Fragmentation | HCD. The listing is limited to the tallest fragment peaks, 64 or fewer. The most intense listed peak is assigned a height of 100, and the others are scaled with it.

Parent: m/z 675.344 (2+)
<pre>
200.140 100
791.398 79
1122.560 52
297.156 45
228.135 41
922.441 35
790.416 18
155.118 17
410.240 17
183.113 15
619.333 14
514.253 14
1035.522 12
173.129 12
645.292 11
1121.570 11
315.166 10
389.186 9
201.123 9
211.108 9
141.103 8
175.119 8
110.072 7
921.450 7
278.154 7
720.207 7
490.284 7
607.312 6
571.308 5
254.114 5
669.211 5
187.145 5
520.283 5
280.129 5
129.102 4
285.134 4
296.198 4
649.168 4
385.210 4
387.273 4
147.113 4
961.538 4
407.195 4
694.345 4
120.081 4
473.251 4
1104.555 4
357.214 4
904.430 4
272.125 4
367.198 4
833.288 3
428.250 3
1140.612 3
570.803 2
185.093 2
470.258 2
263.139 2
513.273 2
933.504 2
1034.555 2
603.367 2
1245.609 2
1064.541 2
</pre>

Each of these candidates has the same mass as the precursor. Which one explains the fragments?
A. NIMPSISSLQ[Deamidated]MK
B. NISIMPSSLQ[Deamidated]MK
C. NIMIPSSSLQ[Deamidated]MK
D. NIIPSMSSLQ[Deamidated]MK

The answer is B.

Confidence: 99%
Annotated peaks: {"y1-H2O": 129.102, "y1": 147.113, "internal-IS-CO": 173.129, "internal-IS-H2O": 183.113, "internal-PS": 185.093, "a2": 200.140, "internal-IS": 201.123, "b2-NH3": 211.108, "b2": 228.135, "internal-PSS-H2O": 254.114, "internal-PSS": 272.125, "y2": 278.154, "b3-H2O": 297.156, "b3": 315.166, "internal-PSSL": 385.210, "y3-H2O": 389.186, "y3": 407.195, "b4-H2O": 410.240, "b4": 428.250, "internal-PSSLQ[Deamidated]": 514.253, "y4": 520.283, "y5": 607.312, "internal-PSSLQ[Deamidated]M": 645.292, "y6": 694.345, "y7": 791.398, "y8-H2O": 904.430, "y8": 922.441, "y9": 1035.522, "y10": 1122.560}